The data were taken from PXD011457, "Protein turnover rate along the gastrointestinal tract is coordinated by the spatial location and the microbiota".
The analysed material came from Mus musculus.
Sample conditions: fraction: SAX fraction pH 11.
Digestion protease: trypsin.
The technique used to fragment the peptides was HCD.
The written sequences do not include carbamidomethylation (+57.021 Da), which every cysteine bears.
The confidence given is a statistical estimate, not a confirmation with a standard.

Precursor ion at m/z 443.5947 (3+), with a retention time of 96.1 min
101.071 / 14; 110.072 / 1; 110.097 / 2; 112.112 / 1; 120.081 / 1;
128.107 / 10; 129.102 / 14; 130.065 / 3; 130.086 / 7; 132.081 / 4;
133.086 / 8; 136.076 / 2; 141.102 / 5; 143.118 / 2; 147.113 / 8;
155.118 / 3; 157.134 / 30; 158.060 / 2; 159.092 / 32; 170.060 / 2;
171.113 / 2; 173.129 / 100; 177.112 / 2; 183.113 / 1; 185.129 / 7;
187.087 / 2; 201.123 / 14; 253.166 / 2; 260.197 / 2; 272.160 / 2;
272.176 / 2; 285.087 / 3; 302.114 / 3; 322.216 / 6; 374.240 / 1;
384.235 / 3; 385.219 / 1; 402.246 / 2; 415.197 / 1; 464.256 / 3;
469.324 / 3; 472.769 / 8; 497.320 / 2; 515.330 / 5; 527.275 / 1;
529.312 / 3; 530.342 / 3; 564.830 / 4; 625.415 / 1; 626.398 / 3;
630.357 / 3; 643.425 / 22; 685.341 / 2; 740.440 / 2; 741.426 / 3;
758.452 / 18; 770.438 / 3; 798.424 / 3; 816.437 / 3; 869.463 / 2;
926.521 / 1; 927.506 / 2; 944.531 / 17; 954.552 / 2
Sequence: TVALWDLRNLK [0.99]
Monoisotopic mass: 1327.7612 Da | Mass error: +0.8 ppm | Matched intensity: 77% | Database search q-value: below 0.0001 | Precursor neutral mass: 1327.762 Da
Fragment matches:
101.071 / 14 none; 110.072 / 1 none; 110.097 / 2 none; 112.112 / 1 none; 120.081 / 1 none;
128.107 / 10 none; 129.102 / 14 y1-H2O+; 130.065 / 3 none; 130.086 / 7 y1-NH3+; 132.081 / 4 none;
133.086 / 8 none; 136.076 / 2 none; 141.102 / 5 none; 143.118 / 2 int VA-CO; 147.113 / 8 y1+;
155.118 / 3 none; 157.134 / 30 int AL-CO; 158.060 / 2 none; 159.092 / 32 immonium W; 170.060 / 2 none;
171.113 / 2 int VA; 173.129 / 100 a2+; 177.112 / 2 none; 183.113 / 1 b2-H2O+; 185.129 / 7 int AL;
187.087 / 2 none; 201.123 / 14 b2+; 253.166 / 2 none; 260.197 / 2 y2+; 272.160 / 2 b3+;
272.176 / 2 none; 285.087 / 3 none; 302.114 / 3 int WD; 322.216 / 6 y5++; 374.240 / 1 y3+;
384.235 / 3 int LRN; 385.219 / 1 int DLR; 402.246 / 2 none; 415.197 / 1 int LWD; 464.256 / 3 y7-NH3++;
469.324 / 3 none; 472.769 / 8 y7++; 497.320 / 2 int LRNL; 515.330 / 5 none; 527.275 / 1 none;
529.312 / 3 y8++; 530.342 / 3 y4+; 564.830 / 4 y9++; 625.415 / 1 none; 626.398 / 3 y5-NH3+;
630.357 / 3 none; 643.425 / 22 y5+; 685.341 / 2 none; 740.440 / 2 y6-H2O+; 741.426 / 3 y6-NH3+;
758.452 / 18 y6+; 770.438 / 3 none; 798.424 / 3 none; 816.437 / 3 none; 869.463 / 2 none;
926.521 / 1 y7-H2O+; 927.506 / 2 y7-NH3+; 944.531 / 17 y7+; 954.552 / 2 none